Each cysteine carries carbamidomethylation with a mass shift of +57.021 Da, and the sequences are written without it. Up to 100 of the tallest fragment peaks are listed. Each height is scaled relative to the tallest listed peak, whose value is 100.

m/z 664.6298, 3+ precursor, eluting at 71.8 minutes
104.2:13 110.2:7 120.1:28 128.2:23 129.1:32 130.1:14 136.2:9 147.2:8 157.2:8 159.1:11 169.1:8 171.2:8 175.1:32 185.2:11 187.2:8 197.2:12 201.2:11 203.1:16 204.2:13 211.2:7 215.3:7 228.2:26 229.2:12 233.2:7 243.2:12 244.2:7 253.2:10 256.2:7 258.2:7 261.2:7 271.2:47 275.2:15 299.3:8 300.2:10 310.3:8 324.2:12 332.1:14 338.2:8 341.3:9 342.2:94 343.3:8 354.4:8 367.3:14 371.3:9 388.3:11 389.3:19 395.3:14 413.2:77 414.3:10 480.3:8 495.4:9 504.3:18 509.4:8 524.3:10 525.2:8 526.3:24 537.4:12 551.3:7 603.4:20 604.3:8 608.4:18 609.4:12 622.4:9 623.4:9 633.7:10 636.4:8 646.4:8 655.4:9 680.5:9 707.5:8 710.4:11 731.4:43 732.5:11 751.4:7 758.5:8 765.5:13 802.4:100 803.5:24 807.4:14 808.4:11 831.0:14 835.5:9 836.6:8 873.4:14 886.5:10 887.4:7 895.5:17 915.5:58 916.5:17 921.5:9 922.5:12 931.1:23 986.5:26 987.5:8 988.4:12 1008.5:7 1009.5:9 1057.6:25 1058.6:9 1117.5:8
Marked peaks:
  175.1 y1
  338.2 y2
  524.3 y3
  710.4 y4
  873.4 y5
  988.4 y6
  1117.5 y7
  623.4 y8²⁺
  680.5 y9²⁺
  765.5 y11²⁺
  831.0 y12²⁺
  895.5 y13²⁺
  931.1 y14²⁺
  203.1 b2
  332.1 b3
  136.2 imm(Y)
  159.1 imm(W)
Sequence: MAEMGLNKEDYWWYR
Match confidence: confident
Formula: C91H126N22O25S2
Theoretical neutral mass: 1990.8706 Da
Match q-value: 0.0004
Precursor neutral mass: 1990.868 Da
Residues whose order the peaks leave open: G5-L6

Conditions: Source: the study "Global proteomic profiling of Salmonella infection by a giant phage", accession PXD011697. Taxonomy: Salmonella phage SPN3US. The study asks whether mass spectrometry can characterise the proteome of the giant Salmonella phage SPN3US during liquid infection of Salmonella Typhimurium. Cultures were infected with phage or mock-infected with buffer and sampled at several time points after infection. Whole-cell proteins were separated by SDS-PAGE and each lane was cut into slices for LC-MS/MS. Conditions of this sample: material: cells; medium: M9CA medium with glucose. Protein digestion was performed with trypsin. What were the spectra measured on? Orbitrap Fusion Lumos. Fragment tolerance: 0.5 m/z.